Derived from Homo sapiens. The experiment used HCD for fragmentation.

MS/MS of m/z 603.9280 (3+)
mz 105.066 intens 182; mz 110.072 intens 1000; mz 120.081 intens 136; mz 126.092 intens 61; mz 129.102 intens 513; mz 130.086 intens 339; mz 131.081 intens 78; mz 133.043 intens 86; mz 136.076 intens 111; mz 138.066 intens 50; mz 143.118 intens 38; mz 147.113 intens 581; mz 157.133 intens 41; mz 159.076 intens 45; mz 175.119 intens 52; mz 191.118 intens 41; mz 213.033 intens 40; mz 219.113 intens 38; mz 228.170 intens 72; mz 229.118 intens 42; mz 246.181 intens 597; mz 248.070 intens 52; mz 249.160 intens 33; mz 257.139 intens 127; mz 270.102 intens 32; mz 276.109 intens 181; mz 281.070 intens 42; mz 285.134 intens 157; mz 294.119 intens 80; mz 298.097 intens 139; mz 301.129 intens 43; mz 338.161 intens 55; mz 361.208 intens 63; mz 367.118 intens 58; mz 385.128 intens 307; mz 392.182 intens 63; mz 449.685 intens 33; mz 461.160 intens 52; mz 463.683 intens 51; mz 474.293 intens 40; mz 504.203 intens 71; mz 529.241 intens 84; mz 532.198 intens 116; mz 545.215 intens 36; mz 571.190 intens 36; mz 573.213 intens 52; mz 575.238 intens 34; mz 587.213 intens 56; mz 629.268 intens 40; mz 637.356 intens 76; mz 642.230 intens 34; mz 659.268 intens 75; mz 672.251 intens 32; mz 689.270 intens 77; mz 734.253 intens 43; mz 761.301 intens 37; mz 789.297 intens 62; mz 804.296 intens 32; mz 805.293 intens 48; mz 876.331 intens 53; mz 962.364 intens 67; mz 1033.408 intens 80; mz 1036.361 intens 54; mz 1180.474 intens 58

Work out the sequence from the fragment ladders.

The precursor, m/z 603.9280 with charge state 3+, has neutral mass 1808.762 Da.

y series, C-terminal end first, starting from the mass of water plus a proton (19.018):
y1 147.113: +128.095 = K
y2 246.181: +99.068 = V
y3 361.208: +115.027 = D
y4 474.293: +113.085 = L/I
y5 637.356: +163.063 = Y
Last y ion to MH+: 1172.41 = a gap (residues unknown)

b ions, from the N-terminus, starting at a proton (1.007):
b2 248.070: +247.063 = a gap that may be C(+57.02) + S (this step gives no order)
b3 385.128: +137.058 = H
b4 532.198: +147.070 = F
b? 761.301: +229.103 = a gap that may be Q + T (this step gives no order)
b? 876.331: +115.030 = D
b? 1036.361: +160.030 = C(+57.02)

Across the two ladders, b 1036.361 to the complement of y 637.356: 137.06 = H

Combined: (247.063 Da)HF(229.103 Da)DC[Carbamidomethyl]HYLDVK. These steps give only the mass of each gap. Leu and Ile weigh the same, so both are written L.

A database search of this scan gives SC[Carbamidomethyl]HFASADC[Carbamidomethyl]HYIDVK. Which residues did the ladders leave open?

247.063 = SC[Carbamidomethyl] (calculated 247.063)
229.103 = ASA (calculated 229.106)
Calculated mass 1808.761 Da; observed 1808.762 Da.

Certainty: 99%
Peak assignments: y1 = 147.11, y2 = 246.18, y3 = 361.21, y4 = 474.29, y5 = 637.36, b2 = 248.07, b3 = 385.13, b4 = 532.20, b7 = 761.30, b8 = 876.33, b9 = 1036.36, b10^2+ = 587.21, y1-18 = 129.10, y1-17 = 130.09, y2-18 = 228.17, b3-18 = 367.12, b6-18 = 672.25, a4 = 504.20, int AS-28 = 131.08, int AS = 159.08, int FA-28 = 191.12, int FA = 219.11, int ID = 229.12, int HF-28 = 257.14, int C[Carbamidomethyl]H-28 = 270.10, int HF = 285.13, int C[Carbamidomethyl]H = 298.10, int HY = 301.13, int YID = 392.18, int C[Carbamidomethyl]HY = 461.16, int HYID = 529.24, imm. H = 110.07, imm. F = 120.08, imm. C(cam) = 133.04, imm. Y = 136.08